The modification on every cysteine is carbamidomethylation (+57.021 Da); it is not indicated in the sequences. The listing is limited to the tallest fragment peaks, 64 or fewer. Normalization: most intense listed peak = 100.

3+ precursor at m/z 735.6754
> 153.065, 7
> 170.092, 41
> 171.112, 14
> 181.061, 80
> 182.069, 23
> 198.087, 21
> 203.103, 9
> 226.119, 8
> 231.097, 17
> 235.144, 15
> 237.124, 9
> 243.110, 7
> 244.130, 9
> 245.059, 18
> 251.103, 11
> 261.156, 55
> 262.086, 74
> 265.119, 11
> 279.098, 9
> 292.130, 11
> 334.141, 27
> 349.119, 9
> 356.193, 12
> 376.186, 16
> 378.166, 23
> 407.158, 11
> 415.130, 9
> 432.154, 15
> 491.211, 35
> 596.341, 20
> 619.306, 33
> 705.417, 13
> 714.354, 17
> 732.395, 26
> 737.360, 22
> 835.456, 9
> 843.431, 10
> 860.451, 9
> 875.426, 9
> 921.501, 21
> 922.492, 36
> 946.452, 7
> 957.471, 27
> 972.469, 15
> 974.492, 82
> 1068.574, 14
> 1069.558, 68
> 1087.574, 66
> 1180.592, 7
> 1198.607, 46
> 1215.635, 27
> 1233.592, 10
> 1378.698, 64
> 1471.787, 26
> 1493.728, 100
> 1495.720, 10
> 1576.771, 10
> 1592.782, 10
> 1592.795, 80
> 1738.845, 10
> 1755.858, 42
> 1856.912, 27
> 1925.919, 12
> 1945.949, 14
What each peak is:
b2-CH4SO	198.087
internal TY-CO	237.124
internal NQ	243.110
y2-NH3	244.130
b2-NH3	245.059
internal DY-CO	251.103
y2	261.156
b2	262.086
internal TY	265.119
internal DY	279.098
internal YQ	292.130
b3	349.119
internal QIN	356.193
y3	376.186
internal YVD	378.166
internal DYQ	407.158
b4-H2O	432.154
y4	491.211
y5	619.306
y6	732.395
y7-NH3	843.431
y7	860.451
y8-NH3	957.471
y16++	972.469
y8	974.492
y9-H2O	1069.558
y9	1087.574
y10-NH3	1198.607
y10	1215.635
y11	1378.698
y12	1493.728
y13	1592.795
y14-NH3	1738.845
y14	1755.858
y15	1856.912
y16-H2O	1925.919
Assignment: NM(ox)STYVDYQINQLKDDNK [0.99]
Mods: oxidation on M2
Precursor error: -0.5 ppm
Order not fixed by the main ion series: N1-M2, N17-K18

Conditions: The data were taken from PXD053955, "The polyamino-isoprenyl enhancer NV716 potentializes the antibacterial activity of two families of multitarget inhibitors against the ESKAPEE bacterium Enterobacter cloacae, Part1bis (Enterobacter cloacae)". Organism(s): Enterobacter cloacae. Conditions of this sample: strain: ATCC 23355; material: cell lysate; extract: streptavidin enrichment of click-labelled proteins. Enzyme: trypsin. Which instrument? Q Exactive Plus. Fragment peaks have been charge-reduced to 1+ wherever their charge could be determined.